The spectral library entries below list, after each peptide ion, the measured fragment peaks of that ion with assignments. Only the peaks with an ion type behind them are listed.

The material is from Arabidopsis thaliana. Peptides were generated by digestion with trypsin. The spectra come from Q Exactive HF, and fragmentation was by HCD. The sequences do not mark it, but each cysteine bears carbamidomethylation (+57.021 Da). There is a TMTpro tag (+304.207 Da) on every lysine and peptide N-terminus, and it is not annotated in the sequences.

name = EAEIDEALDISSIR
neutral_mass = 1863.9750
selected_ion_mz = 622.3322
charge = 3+
"mass/charge","height","annotation"
"102.06","39","Imm-E"
"112.09","3","Imm-R-NH3"
"157.13","6","int(AL-CO)"
"158.09","8","y1-NH3"
"173.09","3","int(AE-CO)"
"173.13","6","int(IS-CO)"
"175.12","38","y1"
"183.11","4","int(IS-H2O)"
"185.13","3","int(AL)"
"201.09","5","int(AE)"
"201.12","13","int(IS)"
"215.14","3","int(EI-CO)"
"217.08","7","int(DE-CO)"
"229.12","32","int(ID)"
"243.13","3","int(EI)"
"245.08","31","int(DE)"
"271.18","5","y2-NH3"
"288.20","4","y2"
"300.15","6","int(ALD)"
"305.21","11","intact tag"
"316.11","6","int(DEA)"
"340.15","5","int(EID-H2O)"
"358.16","5","int(EID)"
"358.21","4","y3-NH3"
"375.24","9","y3"
"406.26","6","a1"
"429.20","3","int(AEID)"
"434.26","23","b1"
"445.24","3","y4-NH3"
"462.27","25","y4"
"505.29","29","b2"
"575.35","44","y5"
"606.34","11","a3"
"634.33","100","b3"
"690.38","53","y6"
"719.43","5","a4"
"747.42","24","b4"
"803.46","23","y7"
"844.44","3","b5-H2O"
"862.45","35","b5"
"874.50","15","y8"
"991.49","13","b6"
"1118.57","8","y10"
Certainty: 99%

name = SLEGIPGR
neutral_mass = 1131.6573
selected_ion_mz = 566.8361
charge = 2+
"mass/charge","height","annotation"
"102.06","19","Imm-E"
"112.09","17","Imm-R-NH3"
"158.09","22","y1-NH3"
"175.12","100","y1"
"215.11","11","y2-NH3"
"250.15","12","y5++"
"300.16","5","int(LEG)"
"305.21","71","intact tag"
"312.17","45","y3-NH3"
"329.19","76","y3"
"392.25","12","b1"
"499.30","62","y5"
"505.33","14","b2"
"634.37","12","b3"
"691.40","30","b4"
"776.49","7","a5"
"804.48","14","b5"
"958.54","10","b7"
Certainty: 98%